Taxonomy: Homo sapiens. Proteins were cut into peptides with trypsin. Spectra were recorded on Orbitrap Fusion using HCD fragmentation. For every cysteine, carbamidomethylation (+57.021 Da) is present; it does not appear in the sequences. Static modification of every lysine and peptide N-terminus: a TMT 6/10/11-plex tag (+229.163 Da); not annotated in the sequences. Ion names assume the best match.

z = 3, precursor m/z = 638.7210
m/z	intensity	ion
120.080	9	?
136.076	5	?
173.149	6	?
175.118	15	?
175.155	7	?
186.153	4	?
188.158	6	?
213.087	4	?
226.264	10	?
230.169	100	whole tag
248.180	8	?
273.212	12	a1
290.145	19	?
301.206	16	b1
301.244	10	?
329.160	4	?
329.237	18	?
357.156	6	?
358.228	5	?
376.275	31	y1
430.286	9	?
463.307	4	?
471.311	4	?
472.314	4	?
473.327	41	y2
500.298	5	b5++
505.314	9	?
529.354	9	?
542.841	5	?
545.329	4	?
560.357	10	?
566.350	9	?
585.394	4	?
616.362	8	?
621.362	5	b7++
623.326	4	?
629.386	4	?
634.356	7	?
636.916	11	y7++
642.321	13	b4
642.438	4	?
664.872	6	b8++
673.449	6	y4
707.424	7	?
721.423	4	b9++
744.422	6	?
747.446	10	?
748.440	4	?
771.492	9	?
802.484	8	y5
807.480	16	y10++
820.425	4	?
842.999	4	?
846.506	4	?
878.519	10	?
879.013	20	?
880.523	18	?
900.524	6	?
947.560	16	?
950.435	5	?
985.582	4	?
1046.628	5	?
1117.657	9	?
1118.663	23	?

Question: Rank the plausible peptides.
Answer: APEDKIESLPK
Probability correct: 0.99

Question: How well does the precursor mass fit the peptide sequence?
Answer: Against the calculated m/z of 638.7220, the error is -1.6 ppm.

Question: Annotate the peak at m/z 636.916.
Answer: m/z 636.916: y7++, the last 7 residues (KIESLPK), charge 2+.

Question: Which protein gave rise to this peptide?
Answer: Very large A-kinase anchor protein (CRYBG3, Q68DQ2), residues 547 to 557.

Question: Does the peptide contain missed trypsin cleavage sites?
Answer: 1 altogether: after K5.